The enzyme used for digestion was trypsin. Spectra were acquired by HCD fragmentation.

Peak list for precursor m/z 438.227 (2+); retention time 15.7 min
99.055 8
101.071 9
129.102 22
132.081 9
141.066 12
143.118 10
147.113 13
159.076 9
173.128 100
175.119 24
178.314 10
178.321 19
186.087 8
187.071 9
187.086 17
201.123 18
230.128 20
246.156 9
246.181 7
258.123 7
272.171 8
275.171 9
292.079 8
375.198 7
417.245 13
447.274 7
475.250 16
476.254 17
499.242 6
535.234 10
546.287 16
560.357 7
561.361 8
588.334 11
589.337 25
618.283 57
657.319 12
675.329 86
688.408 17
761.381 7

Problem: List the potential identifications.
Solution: TVEELER
Probability: 90%

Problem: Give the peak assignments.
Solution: 173.128 is a2, 175.119 is y1, 201.123 is b2, 417.245 is y3, 546.287 is y4, 657.319 is y5-H2O, 675.329 is y5

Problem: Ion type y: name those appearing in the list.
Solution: y1, y3, y4 and y5.

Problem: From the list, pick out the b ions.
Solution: b2.